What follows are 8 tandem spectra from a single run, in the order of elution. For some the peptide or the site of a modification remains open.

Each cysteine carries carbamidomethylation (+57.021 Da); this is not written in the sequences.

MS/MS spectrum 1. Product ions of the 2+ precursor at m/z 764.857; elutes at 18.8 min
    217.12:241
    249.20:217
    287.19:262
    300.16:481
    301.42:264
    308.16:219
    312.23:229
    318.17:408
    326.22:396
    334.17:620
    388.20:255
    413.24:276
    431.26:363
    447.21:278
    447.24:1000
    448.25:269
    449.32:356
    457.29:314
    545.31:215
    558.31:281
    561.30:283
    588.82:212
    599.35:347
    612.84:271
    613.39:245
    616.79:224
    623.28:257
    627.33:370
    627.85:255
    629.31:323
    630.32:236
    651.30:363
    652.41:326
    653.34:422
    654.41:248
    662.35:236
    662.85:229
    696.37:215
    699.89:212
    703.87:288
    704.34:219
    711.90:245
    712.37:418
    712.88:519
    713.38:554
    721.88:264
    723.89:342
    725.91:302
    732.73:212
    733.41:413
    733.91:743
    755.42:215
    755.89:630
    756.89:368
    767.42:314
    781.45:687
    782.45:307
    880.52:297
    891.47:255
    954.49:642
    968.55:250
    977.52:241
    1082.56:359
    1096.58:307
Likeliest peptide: M[Oxidation]WLQEIDRYATS
Estimated probability: 45%
Other contenders: something else, probability 55%
Fragment annotation:
    217.12:241 "?"
    249.20:217 "?"
    287.19:262 "?"
    300.16:481 "?"
    301.42:264 "?"
    308.16:219 "?"
    312.23:229 "?"
    318.17:408 "?"
    326.22:396 "?"
    334.17:620 "b(2)"
    388.20:255 "?"
    413.24:276 "y(7) 2+"
    431.26:363 "?"
    447.21:278 "?"
    447.24:1000 "b(3)"
    448.25:269 "b(3) iso1"
    449.32:356 "?"
    457.29:314 "?"
    545.31:215 "?"
    558.31:281 "b(4)-NH3"
    561.30:283 "?"
    588.82:212 "?"
    599.35:347 "?"
    612.84:271 "?"
    613.39:245 "?"
    616.79:224 "?"
    623.28:257 "?"
    627.33:370 "?"
    627.85:255 "?"
    629.31:323 "?"
    630.32:236 "?"
    651.30:363 "?"
    652.41:326 "?"
    653.34:422 "?"
    654.41:248 "?"
    662.35:236 "?"
    662.85:229 "?"
    696.37:215 "?"
    699.89:212 "?"
    703.87:288 "?"
    704.34:219 "b(5)"
    711.90:245 "?"
    712.37:418 "y(6)"
    712.88:519 "?"
    713.38:554 "?"
    721.88:264 "?"
    723.89:342 "?"
    725.91:302 "?"
    732.73:212 "?"
    733.41:413 "?"
    733.91:743 "?"
    755.42:215 "?"
    755.89:630 "prec-H2O 2+"
    756.89:368 "?"
    767.42:314 "?"
    781.45:687 "?"
    782.45:307 "?"
    880.52:297 "?"
    891.47:255 "?"
    954.49:642 "y(8)"
    968.55:250 "?"
    977.52:241 "?"
    1082.56:359 "y(9)"
    1096.58:307 "?"

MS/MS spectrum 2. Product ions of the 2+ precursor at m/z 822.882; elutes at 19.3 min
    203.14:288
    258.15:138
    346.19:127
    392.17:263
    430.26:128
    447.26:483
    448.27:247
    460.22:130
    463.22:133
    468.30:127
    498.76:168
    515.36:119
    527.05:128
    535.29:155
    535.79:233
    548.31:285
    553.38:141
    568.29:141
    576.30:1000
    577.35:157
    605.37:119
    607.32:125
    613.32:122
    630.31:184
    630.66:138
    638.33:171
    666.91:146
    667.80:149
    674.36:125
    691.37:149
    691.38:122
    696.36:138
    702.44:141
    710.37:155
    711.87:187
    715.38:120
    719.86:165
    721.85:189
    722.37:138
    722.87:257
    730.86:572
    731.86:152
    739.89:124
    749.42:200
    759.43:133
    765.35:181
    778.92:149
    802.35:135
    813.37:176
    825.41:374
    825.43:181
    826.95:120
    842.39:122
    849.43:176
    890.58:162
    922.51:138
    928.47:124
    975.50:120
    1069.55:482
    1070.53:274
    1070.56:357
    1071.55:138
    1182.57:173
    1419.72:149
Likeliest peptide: AIFDEPFENHIEPS
Estimated probability: 65%
Other contenders: something else, probability 35%
Fragment annotation:
    203.14:288 "y(2)"
    258.15:138 "?"
    346.19:127 "?"
    392.17:263 "?"
    430.26:128 "?"
    447.26:483 "b(4)"
    448.27:247 "?"
    460.22:130 "?"
    463.22:133 "?"
    468.30:127 "?"
    498.76:168 "?"
    515.36:119 "?"
    527.05:128 "?"
    535.29:155 "y(9) 2+"
    535.79:233 "?"
    548.31:285 "a(5)"
    553.38:141 "?"
    568.29:141 "?"
    576.30:1000 "b(5)"
    577.35:157 "b(5) iso1"
    605.37:119 "?"
    607.32:125 "?"
    613.32:122 "?"
    630.31:184 "?"
    630.66:138 "?"
    638.33:171 "?"
    666.91:146 "?"
    667.80:149 "?"
    674.36:125 "?"
    691.37:149 "?"
    691.38:122 "?"
    696.36:138 "y(6)"
    702.44:141 "?"
    710.37:155 "?"
    711.87:187 "?"
    715.38:120 "?"
    719.86:165 "?"
    721.85:189 "b(12) 2+ or y(12)-H2O 2+"
    722.37:138 "?"
    722.87:257 "?"
    730.86:572 "y(12) 2+"
    731.86:152 "?"
    739.89:124 "?"
    749.42:200 "?"
    759.43:133 "?"
    765.35:181 "?"
    778.92:149 "?"
    802.35:135 "b(7)-H2O"
    813.37:176 "?"
    825.41:374 "y(7)"
    825.43:181 "?"
    826.95:120 "?"
    842.39:122 "?"
    849.43:176 "?"
    890.58:162 "?"
    922.51:138 "?"
    928.47:124 "?"
    975.50:120 "?"
    1069.55:482 "y(9)"
    1070.53:274 "y(9) iso1"
    1070.56:357 "?"
    1071.55:138 "?"
    1182.57:173 "b(10)-H2O"
    1419.72:149 "?"

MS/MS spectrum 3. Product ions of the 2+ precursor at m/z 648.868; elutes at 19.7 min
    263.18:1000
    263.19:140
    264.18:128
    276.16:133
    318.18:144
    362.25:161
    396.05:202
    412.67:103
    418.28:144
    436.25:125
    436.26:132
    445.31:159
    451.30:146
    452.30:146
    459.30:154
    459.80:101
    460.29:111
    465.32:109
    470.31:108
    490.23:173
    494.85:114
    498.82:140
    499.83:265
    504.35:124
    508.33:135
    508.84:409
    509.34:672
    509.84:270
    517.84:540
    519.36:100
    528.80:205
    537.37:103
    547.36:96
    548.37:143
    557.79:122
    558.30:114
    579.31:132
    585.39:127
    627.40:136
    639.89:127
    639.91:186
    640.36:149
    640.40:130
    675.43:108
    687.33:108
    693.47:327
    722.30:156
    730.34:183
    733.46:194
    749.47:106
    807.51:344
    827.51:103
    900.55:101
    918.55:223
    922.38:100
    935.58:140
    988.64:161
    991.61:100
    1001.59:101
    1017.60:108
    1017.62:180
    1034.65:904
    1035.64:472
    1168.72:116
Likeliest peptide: QVNKPGPLTVPF
Estimated probability: 80%
Other contenders: something else, probability 20%
Fragment annotation:
    263.18:1000 "y(2)"
    263.19:140 "?"
    264.18:128 "?"
    276.16:133 "?"
    318.18:144 "?"
    362.25:161 "y(3)"
    396.05:202 "?"
    412.67:103 "?"
    418.28:144 "?"
    436.25:125 "?"
    436.26:132 "?"
    445.31:159 "y(4)-H2O"
    451.30:146 "?"
    452.30:146 "b(4)-H2O"
    459.30:154 "?"
    459.80:101 "?"
    460.29:111 "?"
    465.32:109 "?"
    470.31:108 "b(4)"
    490.23:173 "?"
    494.85:114 "?"
    498.82:140 "?"
    499.83:265 "?"
    504.35:124 "?"
    508.33:135 "?"
    508.84:409 "?"
    509.34:672 "?"
    509.84:270 "?"
    517.84:540 "b(10) 2+"
    519.36:100 "?"
    528.80:205 "?"
    537.37:103 "?"
    547.36:96 "?"
    548.37:143 "?"
    557.79:122 "?"
    558.30:114 "?"
    579.31:132 "?"
    585.39:127 "?"
    627.40:136 "?"
    639.89:127 "?"
    639.91:186 "prec-H2O 2+"
    640.36:149 "?"
    640.40:130 "?"
    675.43:108 "?"
    687.33:108 "?"
    693.47:327 "?"
    722.30:156 "?"
    730.34:183 "y(7)"
    733.46:194 "?"
    749.47:106 "?"
    807.51:344 "?"
    827.51:103 "y(8)"
    900.55:101 "?"
    918.55:223 "b(9)-NH3"
    922.38:100 "?"
    935.58:140 "b(9)"
    988.64:161 "?"
    991.61:100 "?"
    1001.59:101 "?"
    1017.60:108 "?"
    1017.62:180 "b(10)-NH3"
    1034.65:904 "b(10)"
    1035.64:472 "b(10) iso1"
    1168.72:116 "y(11)"

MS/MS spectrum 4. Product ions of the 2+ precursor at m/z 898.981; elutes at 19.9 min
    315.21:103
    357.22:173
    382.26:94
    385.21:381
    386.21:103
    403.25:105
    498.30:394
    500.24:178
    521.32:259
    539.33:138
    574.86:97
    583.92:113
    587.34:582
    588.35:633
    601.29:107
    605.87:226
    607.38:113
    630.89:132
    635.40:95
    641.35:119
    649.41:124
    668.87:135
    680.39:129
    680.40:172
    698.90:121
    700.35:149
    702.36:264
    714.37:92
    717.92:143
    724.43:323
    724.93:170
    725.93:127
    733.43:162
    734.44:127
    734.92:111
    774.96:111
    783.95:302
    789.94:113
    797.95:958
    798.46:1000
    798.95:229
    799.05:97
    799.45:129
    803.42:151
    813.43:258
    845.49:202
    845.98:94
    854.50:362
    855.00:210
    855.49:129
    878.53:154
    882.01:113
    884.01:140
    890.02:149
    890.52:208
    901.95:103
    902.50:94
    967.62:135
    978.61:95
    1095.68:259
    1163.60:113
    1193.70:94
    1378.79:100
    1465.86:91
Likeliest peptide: QGPVRPFIVTDPSAELA
Estimated probability: 99%
Fragment annotation:
    315.21:103 "?"
    357.22:173 "?"
    382.26:94 "b(4)"
    385.21:381 "y(4)-H2O"
    386.21:103 "y(4)-H2O iso1"
    403.25:105 "y(4)"
    498.30:394 "?"
    500.24:178 "?"
    521.32:259 "b(5)-NH3"
    539.33:138 "?"
    574.86:97 "?"
    583.92:113 "?"
    587.34:582 "y(6)"
    588.35:633 "?"
    601.29:107 "?"
    605.87:226 "?"
    607.38:113 "a(6)"
    630.89:132 "?"
    635.40:95 "b(6)"
    641.35:119 "?"
    649.41:124 "?"
    668.87:135 "?"
    680.39:129 "?"
    680.40:172 "?"
    698.90:121 "?"
    700.35:149 "?"
    702.36:264 "y(7)"
    714.37:92 "?"
    717.92:143 "?"
    724.43:323 "?"
    724.93:170 "?"
    725.93:127 "?"
    733.43:162 "?"
    734.44:127 "?"
    734.92:111 "?"
    774.96:111 "?"
    783.95:302 "?"
    789.94:113 "?"
    797.95:958 "b(15) 2+"
    798.46:1000 "?"
    798.95:229 "?"
    799.05:97 "?"
    799.45:129 "?"
    803.42:151 "y(8)"
    813.43:258 "?"
    845.49:202 "?"
    845.98:94 "?"
    854.50:362 "b(16) 2+"
    855.00:210 "?"
    855.49:129 "?"
    878.53:154 "b(8)-NH3"
    882.01:113 "?"
    884.01:140 "?"
    890.02:149 "prec-H2O 2+"
    890.52:208 "?"
    901.95:103 "?"
    902.50:94 "y(9)"
    967.62:135 "?"
    978.61:95 "?"
    1095.68:259 "b(10)"
    1163.60:113 "?"
    1193.70:94 "b(11)-NH3"
    1378.79:100 "?"
    1465.86:91 "b(14)"

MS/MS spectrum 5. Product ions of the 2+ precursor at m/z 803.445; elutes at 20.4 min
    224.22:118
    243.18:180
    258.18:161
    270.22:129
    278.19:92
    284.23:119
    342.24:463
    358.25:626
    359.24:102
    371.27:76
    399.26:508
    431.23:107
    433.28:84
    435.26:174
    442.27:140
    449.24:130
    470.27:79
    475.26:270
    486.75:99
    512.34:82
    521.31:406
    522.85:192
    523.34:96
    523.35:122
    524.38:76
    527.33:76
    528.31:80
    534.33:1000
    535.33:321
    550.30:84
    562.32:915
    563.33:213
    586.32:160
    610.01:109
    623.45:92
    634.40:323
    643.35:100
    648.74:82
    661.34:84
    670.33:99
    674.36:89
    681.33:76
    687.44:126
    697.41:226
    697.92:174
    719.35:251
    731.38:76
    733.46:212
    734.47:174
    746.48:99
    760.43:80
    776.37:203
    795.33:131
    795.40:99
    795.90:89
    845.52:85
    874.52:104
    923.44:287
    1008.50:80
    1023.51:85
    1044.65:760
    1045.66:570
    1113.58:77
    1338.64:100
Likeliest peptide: VIEGYPTIVLYPGGK
Estimated probability: 99%
Fragment annotation:
    224.22:118 "?"
    243.18:180 "y(3)-H2O"
    258.18:161 "?"
    270.22:129 "?"
    278.19:92 "?"
    284.23:119 "?"
    342.24:463 "b(3)"
    358.25:626 "y(4)"
    359.24:102 "y(4) iso1"
    371.27:76 "a(4)"
    399.26:508 "b(4)"
    431.23:107 "?"
    433.28:84 "?"
    435.26:174 "?"
    442.27:140 "?"
    449.24:130 "?"
    470.27:79 "?"
    475.26:270 "?"
    486.75:99 "?"
    512.34:82 "?"
    521.31:406 "y(5)"
    522.85:192 "y(10) 2+"
    523.34:96 "?"
    523.35:122 "?"
    524.38:76 "?"
    527.33:76 "?"
    528.31:80 "?"
    534.33:1000 "a(5)"
    535.33:321 "?"
    550.30:84 "?"
    562.32:915 "b(5)"
    563.33:213 "b(5) iso1"
    586.32:160 "?"
    610.01:109 "?"
    623.45:92 "?"
    634.40:323 "y(6)"
    643.35:100 "?"
    648.74:82 "?"
    661.34:84 "?"
    670.33:99 "?"
    674.36:89 "?"
    681.33:76 "?"
    687.44:126 "?"
    697.41:226 "y(13) 2+"
    697.92:174 "?"
    719.35:251 "?"
    731.38:76 "?"
    733.46:212 "y(7)"
    734.47:174 "?"
    746.48:99 "?"
    760.43:80 "b(7)"
    776.37:203 "?"
    795.33:131 "?"
    795.40:99 "?"
    795.90:89 "?"
    845.52:85 "a(8)"
    874.52:104 "?"
    923.44:287 "?"
    1008.50:80 "?"
    1023.51:85 "?"
    1044.65:760 "y(10)"
    1045.66:570 "y(10) iso1"
    1113.58:77 "?"
    1338.64:100 "?"

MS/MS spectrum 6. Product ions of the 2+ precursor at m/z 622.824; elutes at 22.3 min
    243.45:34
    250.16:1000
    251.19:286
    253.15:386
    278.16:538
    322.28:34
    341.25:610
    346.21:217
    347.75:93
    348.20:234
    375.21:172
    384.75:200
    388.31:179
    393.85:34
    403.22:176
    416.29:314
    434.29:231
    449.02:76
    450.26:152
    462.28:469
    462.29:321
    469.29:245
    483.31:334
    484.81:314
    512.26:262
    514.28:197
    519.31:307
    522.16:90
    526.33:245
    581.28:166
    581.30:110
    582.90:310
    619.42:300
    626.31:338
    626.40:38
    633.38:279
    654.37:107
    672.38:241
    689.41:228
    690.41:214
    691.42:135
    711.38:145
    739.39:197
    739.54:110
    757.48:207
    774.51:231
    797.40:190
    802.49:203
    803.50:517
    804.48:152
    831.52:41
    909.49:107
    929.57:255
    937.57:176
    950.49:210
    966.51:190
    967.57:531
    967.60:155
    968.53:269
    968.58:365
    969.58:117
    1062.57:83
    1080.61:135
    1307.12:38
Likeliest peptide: NYPNHIGLGLF
Estimated probability: 98%
Fragment annotation:
    243.45:34 "?"
    250.16:1000 "a(2)"
    251.19:286 "?"
    253.15:386 "?"
    278.16:538 "b(2)"
    322.28:34 "?"
    341.25:610 "?"
    346.21:217 "?"
    347.75:93 "?"
    348.20:234 "?"
    375.21:172 "b(3)"
    384.75:200 "?"
    388.31:179 "?"
    393.85:34 "?"
    403.22:176 "?"
    416.29:314 "?"
    434.29:231 "?"
    449.02:76 "y(4)"
    450.26:152 "?"
    462.28:469 "?"
    462.29:321 "?"
    469.29:245 "?"
    483.31:334 "?"
    484.81:314 "?"
    512.26:262 "?"
    514.28:197 "?"
    519.31:307 "?"
    522.16:90 "?"
    526.33:245 "?"
    581.28:166 "?"
    581.30:110 "?"
    582.90:310 "?"
    619.42:300 "y(6)"
    626.31:338 "b(5)"
    626.40:38 "?"
    633.38:279 "?"
    654.37:107 "?"
    672.38:241 "?"
    689.41:228 "?"
    690.41:214 "?"
    691.42:135 "?"
    711.38:145 "?"
    739.39:197 "b(6)"
    739.54:110 "?"
    757.48:207 "?"
    774.51:231 "?"
    797.40:190 "?"
    802.49:203 "?"
    803.50:517 "?"
    804.48:152 "?"
    831.52:41 "?"
    909.49:107 "b(8)"
    929.57:255 "?"
    937.57:176 "?"
    950.49:210 "y(9)-NH3"
    966.51:190 "b(9)"
    967.57:531 "y(9)"
    967.60:155 "?"
    968.53:269 "?"
    968.58:365 "?"
    969.58:117 "?"
    1062.57:83 "b(10)-NH3"
    1080.61:135 "?"
    1307.12:38 "?"

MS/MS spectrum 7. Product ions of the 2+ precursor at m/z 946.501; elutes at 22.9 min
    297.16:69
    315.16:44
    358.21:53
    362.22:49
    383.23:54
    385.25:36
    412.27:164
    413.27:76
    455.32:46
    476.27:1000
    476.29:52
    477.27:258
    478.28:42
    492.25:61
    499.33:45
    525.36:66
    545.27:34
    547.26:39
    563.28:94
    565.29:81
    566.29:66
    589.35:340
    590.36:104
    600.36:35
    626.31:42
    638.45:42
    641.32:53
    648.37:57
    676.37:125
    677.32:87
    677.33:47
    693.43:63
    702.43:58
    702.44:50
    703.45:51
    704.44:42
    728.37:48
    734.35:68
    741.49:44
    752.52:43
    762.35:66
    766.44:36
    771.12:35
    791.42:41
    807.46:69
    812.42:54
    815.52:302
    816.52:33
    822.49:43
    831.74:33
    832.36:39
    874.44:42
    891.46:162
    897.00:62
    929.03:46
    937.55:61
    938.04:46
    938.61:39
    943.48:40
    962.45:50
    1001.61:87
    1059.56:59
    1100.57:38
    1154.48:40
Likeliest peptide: TFQDALNTSVLLLPM[Oxidation]GR
Estimated probability: 99%
Fragment annotation:
    297.16:69 "?"
    315.16:44 "?"
    358.21:53 "?"
    362.22:49 "y(3)-NH3"
    383.23:54 "?"
    385.25:36 "?"
    412.27:164 "?"
    413.27:76 "?"
    455.32:46 "?"
    476.27:1000 "y(4)"
    476.29:52 "?"
    477.27:258 "?"
    478.28:42 "?"
    492.25:61 "b(4)"
    499.33:45 "?"
    525.36:66 "?"
    545.27:34 "b(5)-H2O"
    547.26:39 "?"
    563.28:94 "b(5)"
    565.29:81 "?"
    566.29:66 "?"
    589.35:340 "y(5)"
    590.36:104 "y(5) iso1"
    600.36:35 "?"
    626.31:42 "?"
    638.45:42 "?"
    641.32:53 "?"
    648.37:57 "a(6)"
    676.37:125 "b(6)"
    677.32:87 "?"
    677.33:47 "?"
    693.43:63 "?"
    702.43:58 "y(6)"
    702.44:50 "?"
    703.45:51 "?"
    704.44:42 "?"
    728.37:48 "?"
    734.35:68 "?"
    741.49:44 "?"
    752.52:43 "?"
    762.35:66 "a(7)"
    766.44:36 "?"
    771.12:35 "?"
    791.42:41 "?"
    807.46:69 "?"
    812.42:54 "?"
    815.52:302 "y(7)"
    816.52:33 "y(7) iso1"
    822.49:43 "?"
    831.74:33 "?"
    832.36:39 "?"
    874.44:42 "b(8)-NH3"
    891.46:162 "b(8)"
    897.00:62 "?"
    929.03:46 "?"
    937.55:61 "?"
    938.04:46 "?"
    938.61:39 "?"
    943.48:40 "?"
    962.45:50 "?"
    1001.61:87 "y(9)"
    1059.56:59 "b(10)-H2O"
    1100.57:38 "?"
    1154.48:40 "?"

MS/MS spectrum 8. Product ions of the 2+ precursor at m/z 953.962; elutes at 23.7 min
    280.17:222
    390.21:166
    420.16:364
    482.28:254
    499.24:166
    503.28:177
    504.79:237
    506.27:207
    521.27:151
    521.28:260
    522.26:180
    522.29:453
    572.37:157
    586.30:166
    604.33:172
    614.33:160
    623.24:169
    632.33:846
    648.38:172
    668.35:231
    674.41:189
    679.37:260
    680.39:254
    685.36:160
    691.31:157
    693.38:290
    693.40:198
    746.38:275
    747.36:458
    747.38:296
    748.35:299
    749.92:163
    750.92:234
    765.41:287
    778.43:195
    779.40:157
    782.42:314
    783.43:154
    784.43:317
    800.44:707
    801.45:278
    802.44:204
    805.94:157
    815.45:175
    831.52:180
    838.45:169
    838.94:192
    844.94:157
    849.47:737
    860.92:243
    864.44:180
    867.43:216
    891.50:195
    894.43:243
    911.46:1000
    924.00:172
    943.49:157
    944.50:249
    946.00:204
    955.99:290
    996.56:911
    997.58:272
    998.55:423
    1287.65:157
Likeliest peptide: TLPINNM[Oxidation]PVPEYLENF
Estimated probability: 70%
Other contenders: something else, probability 30%
Fragment annotation:
    280.17:222 "y(2)"
    390.21:166 "?"
    420.16:364 "?"
    482.28:254 "?"
    499.24:166 "?"
    503.28:177 "?"
    504.79:237 "?"
    506.27:207 "?"
    521.27:151 "?"
    521.28:260 "b(5)-H2O"
    522.26:180 "?"
    522.29:453 "y(4)"
    572.37:157 "?"
    586.30:166 "?"
    604.33:172 "?"
    614.33:160 "?"
    623.24:169 "?"
    632.33:846 "?"
    648.38:172 "?"
    668.35:231 "y(5)-NH3"
    674.41:189 "?"
    679.37:260 "?"
    680.39:254 "?"
    685.36:160 "y(5)"
    691.31:157 "?"
    693.38:290 "?"
    693.40:198 "?"
    746.38:275 "?"
    747.36:458 "?"
    747.38:296 "?"
    748.35:299 "?"
    749.92:163 "?"
    750.92:234 "?"
    765.41:287 "?"
    778.43:195 "?"
    779.40:157 "?"
    782.42:314 "b(7)-H2O"
    783.43:154 "?"
    784.43:317 "?"
    800.44:707 "b(7)"
    801.45:278 "b(7) iso1"
    802.44:204 "?"
    805.94:157 "?"
    815.45:175 "?"
    831.52:180 "?"
    838.45:169 "?"
    838.94:192 "?"
    844.94:157 "?"
    849.47:737 "?"
    860.92:243 "?"
    864.44:180 "?"
    867.43:216 "?"
    891.50:195 "?"
    894.43:243 "y(7)-NH3"
    911.46:1000 "y(7)"
    924.00:172 "?"
    943.49:157 "?"
    944.50:249 "?"
    946.00:204 "?"
    955.99:290 "?"
    996.56:911 "b(9)"
    997.58:272 "b(9) iso1"
    998.55:423 "?"
    1287.65:157 "?"

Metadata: This sample is of Saccharomyces cerevisiae origin. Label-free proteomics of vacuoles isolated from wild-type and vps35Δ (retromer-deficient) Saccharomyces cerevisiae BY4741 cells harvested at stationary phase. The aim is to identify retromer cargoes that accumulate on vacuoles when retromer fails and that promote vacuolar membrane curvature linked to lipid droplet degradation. Conditions of this sample: strain: BY4741; material: isolated vacuoles; genotype: wild type; time: stationary phase. Proteolysis: trypsin. Fragments were measured at unit resolution, so match them within 0.5 m/z.